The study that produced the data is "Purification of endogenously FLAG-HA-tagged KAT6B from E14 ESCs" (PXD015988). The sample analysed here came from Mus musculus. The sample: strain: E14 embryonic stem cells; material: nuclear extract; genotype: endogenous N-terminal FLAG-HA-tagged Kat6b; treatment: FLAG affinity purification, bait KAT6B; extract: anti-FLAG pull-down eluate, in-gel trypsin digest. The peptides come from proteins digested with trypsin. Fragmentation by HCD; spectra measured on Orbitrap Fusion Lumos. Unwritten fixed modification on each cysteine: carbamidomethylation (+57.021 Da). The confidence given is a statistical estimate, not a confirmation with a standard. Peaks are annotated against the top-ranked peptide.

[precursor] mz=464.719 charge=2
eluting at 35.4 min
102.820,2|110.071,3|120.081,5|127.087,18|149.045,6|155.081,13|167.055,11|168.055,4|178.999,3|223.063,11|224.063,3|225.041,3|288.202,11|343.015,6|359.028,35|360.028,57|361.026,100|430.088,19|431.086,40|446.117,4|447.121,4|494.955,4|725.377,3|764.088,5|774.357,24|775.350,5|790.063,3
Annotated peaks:
- 288.202: y2
- 774.357: y6
- 155.081: b2
- 127.087: a2
Peptide: GPPCNDLR
Certainty: probable
Modified residues: only the fixed ones
Formula: C37H61N13O13S
Share of listed intensity explained: 17%
Source protein: Histone acetyltransferase KAT6B (Kat6b, Q8BRB7)
Protein positions: 97-104
Taxon: Mus musculus
Neutral mass: 927.423 Da